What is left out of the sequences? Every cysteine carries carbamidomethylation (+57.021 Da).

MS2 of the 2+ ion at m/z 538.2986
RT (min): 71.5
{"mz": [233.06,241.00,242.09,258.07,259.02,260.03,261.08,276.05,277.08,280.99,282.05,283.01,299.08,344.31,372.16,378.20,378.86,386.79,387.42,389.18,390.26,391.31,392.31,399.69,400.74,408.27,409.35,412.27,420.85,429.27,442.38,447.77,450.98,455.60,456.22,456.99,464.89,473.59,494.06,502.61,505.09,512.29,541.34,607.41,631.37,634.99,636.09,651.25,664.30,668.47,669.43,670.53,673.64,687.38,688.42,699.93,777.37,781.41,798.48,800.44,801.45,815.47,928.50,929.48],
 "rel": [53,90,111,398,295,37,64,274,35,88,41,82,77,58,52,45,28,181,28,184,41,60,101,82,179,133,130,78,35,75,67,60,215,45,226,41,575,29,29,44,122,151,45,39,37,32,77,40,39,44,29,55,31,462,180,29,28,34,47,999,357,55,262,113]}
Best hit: AARLQFIQE
Chance of being right: 0.99
Competing matches: none
Mods: none | Cleavages seen: 5 of 8 | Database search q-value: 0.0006 | From protein: Uncharacterized urease accessory protein ureG-like (SPCPB16A4.05c, Q96WV0) | Residues: 47-55 | Taxon: Schizosaccharomyces pombe
Peak annotations:
y2-18	258.07
y2	276.05
b3	299.08
y3-17	372.16
y3	389.18
y3 isotope	390.26
b7^2+	400.74
b4	412.27
b8^2+	464.89
a5	512.29
y5	664.30
b6	687.38
b6 isotope	688.42
y6	777.37
b7	800.44
b7 isotope	801.45
b8	928.50
b8 isotope	929.48

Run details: Species sampled: Schizosaccharomyces pombe OY26. The sample: strain: oy26; material: whole cell lysate; extract: in-gel digest with GluC. Protein digestion was performed with Glu-C. How were the spectra acquired? On LTQ Orbitrap Elite, using CID. The fragment scans are low resolution (about ±0.5 m/z).